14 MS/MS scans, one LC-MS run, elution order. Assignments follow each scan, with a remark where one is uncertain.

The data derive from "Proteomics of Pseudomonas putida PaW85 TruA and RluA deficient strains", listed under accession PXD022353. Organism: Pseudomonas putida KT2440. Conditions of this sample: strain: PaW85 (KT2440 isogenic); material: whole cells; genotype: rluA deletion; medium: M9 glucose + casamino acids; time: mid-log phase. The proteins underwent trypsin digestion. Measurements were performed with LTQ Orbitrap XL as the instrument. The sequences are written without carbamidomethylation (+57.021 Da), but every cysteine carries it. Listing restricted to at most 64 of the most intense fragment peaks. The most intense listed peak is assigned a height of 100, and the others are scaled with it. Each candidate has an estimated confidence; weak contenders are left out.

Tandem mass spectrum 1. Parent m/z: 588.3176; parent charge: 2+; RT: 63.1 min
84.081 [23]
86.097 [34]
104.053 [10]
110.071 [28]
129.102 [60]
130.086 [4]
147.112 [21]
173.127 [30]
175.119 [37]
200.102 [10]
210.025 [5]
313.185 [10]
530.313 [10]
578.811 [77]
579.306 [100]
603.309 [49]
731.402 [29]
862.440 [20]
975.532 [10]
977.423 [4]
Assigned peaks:
mz,ion
175.119,y1 +R
603.309,y5
731.402,y6 +K
862.440,y7 +M
975.532,y8 +L
200.102,b2 +QA
313.185,b3 +L
578.811,precursor-H2O++
579.306,precursor-NH3++
84.081,K-NH3 immonium
86.097,L/I immonium
104.053,M immonium
Assignment: QALMKGELER as its M+1 isotope
Est. probability: 99%

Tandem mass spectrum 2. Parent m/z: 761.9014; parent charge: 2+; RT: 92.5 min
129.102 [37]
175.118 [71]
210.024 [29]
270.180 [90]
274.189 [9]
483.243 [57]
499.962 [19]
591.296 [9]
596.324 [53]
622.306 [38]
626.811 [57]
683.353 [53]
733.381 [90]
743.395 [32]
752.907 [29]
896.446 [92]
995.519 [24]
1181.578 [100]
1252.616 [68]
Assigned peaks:
mz,ion
175.118,y1 +R
483.243,y4 +GNH
596.324,y5 +L
733.381,y6 +H
896.446,y7 +Y
995.519,y8 +V
1181.578,y10 +GE
591.296,y10++
1252.616,y11 +A
626.811,y11++
683.353,y12++ +I
270.180,b3 +GVI
129.102,a2
Assignment: GVIAGEVYHLGNHR as its M+1 isotope
Est. probability: 99%

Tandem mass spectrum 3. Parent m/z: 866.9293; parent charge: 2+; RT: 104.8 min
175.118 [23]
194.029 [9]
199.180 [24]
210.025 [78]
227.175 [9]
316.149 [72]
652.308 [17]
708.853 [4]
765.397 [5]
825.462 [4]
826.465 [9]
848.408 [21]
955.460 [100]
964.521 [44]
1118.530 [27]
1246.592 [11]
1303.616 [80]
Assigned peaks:
mz,ion
175.118,y1 +R
848.408,y7
1118.530,y10 +GNV
1246.592,y12 +GA
1303.616,y13 +G
652.308,y13++
708.853,y14++ +I
765.397,y15++ +L
316.149,b3 +SDL
199.180,internal-LI-CO
227.175,internal-LI
Assignment: SDLIGGAGNVSLDDKDR as its M+1 isotope
Est. probability: 90%

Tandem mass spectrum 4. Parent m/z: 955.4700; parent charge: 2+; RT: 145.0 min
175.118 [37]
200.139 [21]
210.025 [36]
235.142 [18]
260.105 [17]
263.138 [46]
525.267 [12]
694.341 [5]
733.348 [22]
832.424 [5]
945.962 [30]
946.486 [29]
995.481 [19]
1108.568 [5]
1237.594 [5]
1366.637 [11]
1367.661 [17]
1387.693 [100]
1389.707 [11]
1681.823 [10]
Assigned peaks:
mz,ion
175.118,y1 +R
733.348,y7
832.424,y8 +V
995.481,y9 +Y
1108.568,y10 +L
1237.594,y11 +E
1366.637,y12 +E
1681.823,y15 +SDL
525.267,b5-H2O
200.139,a2
945.962,precursor-H2O++
Assignment: QVSDLEELYVNGSQTAR as its M+1 isotope
Est. probability: 99%

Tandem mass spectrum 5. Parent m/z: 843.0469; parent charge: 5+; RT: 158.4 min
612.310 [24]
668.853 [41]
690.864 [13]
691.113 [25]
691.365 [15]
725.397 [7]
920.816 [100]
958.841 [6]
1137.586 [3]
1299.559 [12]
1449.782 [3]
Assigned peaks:
mz,ion
920.816,y25+++
612.310,b11++
668.853,b12++ +L
1449.782,b13 +I
725.397,b13++
Assignment: IAGKPHEVNYNLIPGVIYTRPEMATVGKTEEQLKAEGR as its M+2 isotope
Est. probability: 55%

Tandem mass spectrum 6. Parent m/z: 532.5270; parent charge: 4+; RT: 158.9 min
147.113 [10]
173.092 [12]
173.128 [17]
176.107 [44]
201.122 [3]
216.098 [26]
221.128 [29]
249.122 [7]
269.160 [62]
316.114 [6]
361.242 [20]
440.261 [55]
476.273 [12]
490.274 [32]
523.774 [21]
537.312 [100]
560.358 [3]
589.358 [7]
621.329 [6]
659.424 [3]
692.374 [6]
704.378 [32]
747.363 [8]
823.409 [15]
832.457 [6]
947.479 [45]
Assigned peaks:
mz,ion
147.113,y1 +K
361.242,y3 +TL
476.273,y4 +N[Deamidated]
589.358,y5 +L
704.378,y6 +D
490.274,y8++ +FK
249.122,b2 +FT
221.128,a2
316.114,internal-AED
Assignment: FTAEDVKEIDFKDLN[Deamidated]TLK
Est. probability: 90%

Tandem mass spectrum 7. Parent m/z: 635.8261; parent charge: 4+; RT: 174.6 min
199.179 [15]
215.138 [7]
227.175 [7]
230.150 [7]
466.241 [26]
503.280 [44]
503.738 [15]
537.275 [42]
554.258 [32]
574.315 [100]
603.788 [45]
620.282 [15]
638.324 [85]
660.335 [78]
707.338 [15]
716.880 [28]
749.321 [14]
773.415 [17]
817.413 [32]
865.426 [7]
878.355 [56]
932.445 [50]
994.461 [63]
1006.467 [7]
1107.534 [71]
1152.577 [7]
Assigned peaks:
mz,ion
620.282,y6
749.321,y7 +E
878.355,y8 +E
1006.467,y9 +K
503.738,y9++
554.258,y10++ +T
603.788,y11++ +V
660.335,y12++ +L
716.880,y13++ +I
773.415,y14++ +L
865.426,b9
994.461,b10 +E
1107.534,b11 +L
199.179,internal-LI-CO
227.175,internal-LI
230.150,internal-TK
Assignment: KAAMTAYGAELILVTKEEGMEGAR as its M+1 isotope
Est. probability: 90%

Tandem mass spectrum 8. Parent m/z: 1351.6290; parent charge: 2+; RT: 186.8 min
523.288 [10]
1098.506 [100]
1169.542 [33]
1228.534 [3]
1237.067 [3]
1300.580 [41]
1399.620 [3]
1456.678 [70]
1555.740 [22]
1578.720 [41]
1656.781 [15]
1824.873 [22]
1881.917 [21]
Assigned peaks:
mz,ion
523.288,y5
1098.506,y10
1169.542,y11 +A
1300.580,y12 +M
1456.678,y14 +GV
1555.740,y15 +V
1656.781,y16 +T
1824.873,y18 +PA
1881.917,y19 +G
Assignment: SIAFEGSEGPATVGVMAPGEYEFGTAK
Est. probability: 85%

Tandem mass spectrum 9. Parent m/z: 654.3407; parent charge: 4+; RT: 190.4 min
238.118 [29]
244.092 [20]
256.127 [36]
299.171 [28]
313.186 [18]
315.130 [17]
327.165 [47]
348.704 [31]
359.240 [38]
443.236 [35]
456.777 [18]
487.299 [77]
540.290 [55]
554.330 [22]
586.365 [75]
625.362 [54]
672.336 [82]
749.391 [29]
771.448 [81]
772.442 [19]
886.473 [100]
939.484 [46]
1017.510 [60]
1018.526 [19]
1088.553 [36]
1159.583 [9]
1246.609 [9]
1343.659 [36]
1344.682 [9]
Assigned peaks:
mz,ion
359.240,y3 +AIR
487.299,y4 +Q
586.365,y5 +V
771.448,y7 +GQ
886.473,y8 +D
1017.510,y9 +M
1088.553,y10 +A
1159.583,y11 +A
1246.609,y12 +S
1343.659,y13 +P
672.336,y13++
299.171,b3 +QAV
554.330,b6 +IAA
625.362,b7 +A
939.484,b11
238.118,internal-APS-H2O
244.092,internal-GAD
256.127,internal-APS
313.186,internal-QAI
315.130,internal-AGAD
327.165,internal-APSA
Assignment: QAVIAAAAGADFIAPSAAMDGQVQAIR as its M+1 isotope
Est. probability: 98%

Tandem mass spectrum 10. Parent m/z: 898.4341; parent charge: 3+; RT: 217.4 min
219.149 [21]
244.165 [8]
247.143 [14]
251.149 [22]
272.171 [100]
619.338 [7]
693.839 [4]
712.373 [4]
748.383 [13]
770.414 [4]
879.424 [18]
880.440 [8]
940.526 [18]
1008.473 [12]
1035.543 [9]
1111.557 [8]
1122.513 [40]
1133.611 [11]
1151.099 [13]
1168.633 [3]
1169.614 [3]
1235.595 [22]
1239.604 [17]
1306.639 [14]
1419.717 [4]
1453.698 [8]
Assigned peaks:
mz,ion
619.338,y5
748.383,y6 +E
879.424,y7 +M
1008.473,y8 +E
1122.513,y9 +N
1235.595,y10 +L
1306.639,y11 +A
1453.698,y12 +F
712.373,b6
1111.557,b10
1239.604,b11 +Q
693.839,b12++ +F
Assignment: GRIEQQVNDAQFALNEMETTLER as its M+1 isotope
Est. probability: 90%

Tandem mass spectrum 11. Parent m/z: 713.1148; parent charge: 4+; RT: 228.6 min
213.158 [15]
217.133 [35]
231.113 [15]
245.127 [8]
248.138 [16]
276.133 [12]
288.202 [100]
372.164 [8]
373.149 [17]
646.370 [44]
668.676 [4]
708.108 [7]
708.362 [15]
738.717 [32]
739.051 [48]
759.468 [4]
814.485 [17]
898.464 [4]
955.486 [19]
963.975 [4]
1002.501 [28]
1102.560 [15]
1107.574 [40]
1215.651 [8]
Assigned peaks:
mz,ion
288.202,y2 +LR
814.485,y7
1002.501,y18++
668.676,y18+++
1107.574,y20++ +PL
738.717,y20+++
276.133,b2 +QF
372.164,b3-H2O
373.149,b3-NH3
248.138,a2
708.108,precursor-H2O++++
708.362,precursor-NH3++++
217.133,internal-PF-CO
245.127,internal-PF
739.051,y20+++ M+1
Assignment: QFNPFPLPGDRDGAPTWHNLLADLR as its M+2 isotope
Est. probability: 60%

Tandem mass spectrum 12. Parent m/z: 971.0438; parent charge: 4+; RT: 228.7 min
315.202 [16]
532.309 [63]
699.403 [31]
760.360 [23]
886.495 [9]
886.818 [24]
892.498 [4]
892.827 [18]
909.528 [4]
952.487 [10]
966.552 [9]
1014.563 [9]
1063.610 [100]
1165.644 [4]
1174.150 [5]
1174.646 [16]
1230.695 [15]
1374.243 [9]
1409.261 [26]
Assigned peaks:
mz,ion
699.403,y7
909.528,y9 +PL
966.552,y10 +G
1063.610,y11 +P
532.309,y11++
1174.150,b22++
1230.695,b23++ +I
892.827,b25+++ +DT
1374.243,b26++ +A
892.498,y9-NH3
1165.644,b22-NH3++
Assignment: LLLVGTRFPALDAFAQAHPQVTIDTAAPGPLPAELAAK
Est. probability: 45%
Could also be: LLLVGTRFPALDAFAQAHPQVTINTAAPGPLPAELAAK as its M+1 isotope - 15%

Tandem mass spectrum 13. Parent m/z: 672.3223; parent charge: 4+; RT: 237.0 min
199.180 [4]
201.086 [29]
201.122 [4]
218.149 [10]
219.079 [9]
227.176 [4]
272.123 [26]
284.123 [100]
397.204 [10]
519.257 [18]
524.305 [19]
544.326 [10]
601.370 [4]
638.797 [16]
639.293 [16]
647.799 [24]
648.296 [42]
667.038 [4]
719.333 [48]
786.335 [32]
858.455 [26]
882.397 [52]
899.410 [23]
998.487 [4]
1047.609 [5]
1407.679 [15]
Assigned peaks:
mz,ion
218.149,y2 +AK
519.257,y4 +WD
648.296,y5 +E
719.333,y6 +A
882.397,y7 +Y
647.799,b11++
1407.679,b12 +I
201.122,y2-NH3
638.797,b11-H2O++
201.086,internal-AE
284.123,internal-PAD
397.204,internal-IPAD
639.293,b11-H2O++ M+1
Assignment: QALNWNHGPFEIPADIYAEWDAK as its M+1 isotope
Est. probability: 90%

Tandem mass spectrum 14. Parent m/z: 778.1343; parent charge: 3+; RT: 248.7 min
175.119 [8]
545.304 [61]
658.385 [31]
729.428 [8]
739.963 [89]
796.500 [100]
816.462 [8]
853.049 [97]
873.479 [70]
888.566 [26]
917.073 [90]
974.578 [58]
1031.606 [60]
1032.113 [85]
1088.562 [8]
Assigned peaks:
mz,ion
175.119,y1 +R
739.963,y14++
796.500,y15++ +L
853.049,y16++ +L
888.566,y17++ +A
917.073,y18++ +G
974.578,y19++ +D
1031.606,y20++ +N
1032.113,y20++ M+1
Assignment: LGVNDGALLSLNVAGVALRLPLR as its M+1 isotope
Est. probability: 90%